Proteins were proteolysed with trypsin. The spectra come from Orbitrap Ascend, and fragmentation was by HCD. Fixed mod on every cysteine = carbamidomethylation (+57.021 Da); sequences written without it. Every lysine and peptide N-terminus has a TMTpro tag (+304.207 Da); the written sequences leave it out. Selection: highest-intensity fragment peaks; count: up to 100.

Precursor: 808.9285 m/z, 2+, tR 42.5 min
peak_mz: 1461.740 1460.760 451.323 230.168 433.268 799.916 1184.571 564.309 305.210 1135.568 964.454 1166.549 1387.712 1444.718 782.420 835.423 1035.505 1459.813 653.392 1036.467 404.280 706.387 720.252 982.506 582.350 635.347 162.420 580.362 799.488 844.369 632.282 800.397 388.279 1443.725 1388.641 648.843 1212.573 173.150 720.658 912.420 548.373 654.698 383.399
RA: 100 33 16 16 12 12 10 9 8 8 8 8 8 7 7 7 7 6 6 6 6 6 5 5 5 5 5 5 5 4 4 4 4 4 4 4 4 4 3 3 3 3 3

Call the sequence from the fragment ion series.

Neutral mass 1615.842 Da (precursor m/z 808.9285, 2+).

Reading the y ions from the C-terminus, with water plus a proton (19.018) as the start:
y1 451.323: +432.305 = K(+304.21)
y2 582.350: +131.027 = M
y3 653.392: +71.042 = A
y4 782.420: +129.028 = E
y6 982.506: +200.086 = maybe A + E; order not shown
y8 1184.571: +202.065 = maybe A + M, or D + S; order not shown
Spacing between the final y ion and MH+: 432.28 = Q with the terminal +304.21

b series, N-terminal end first, starting from the mass of a proton (1.007):
b1 433.268: +432.261 = Q with the terminal +304.21
b2 564.309: +131.041 = M
b3 635.347: +71.038 = A
b4 706.387: +71.040 = A
b5 835.423: +129.036 = E
b6 964.454: +129.031 = E
b7 1035.505: +71.051 = A
b8 1166.549: +131.044 = M
From: last b ion; to: whole peptide (MH+ - H2O); difference: 432.29 = K(+304.21)

The assignment is QMAAEEAMK, and calculation gives its mass as 1615.856 Da.

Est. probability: 99%
Assignments: whole tag = 305.210, b_1 = 433.268, y_1 = 451.323, b_2 = 564.309, y_2 = 582.350, b_3 = 635.347, y_3 = 653.392, b_4 = 706.387, y_4 = 782.420, precursor-H2O²⁺ = 799.916, b_5 = 835.423, b_6 = 964.454, y_6 = 982.506, b_7 = 1035.505, b_8 = 1166.549, y_8 = 1184.571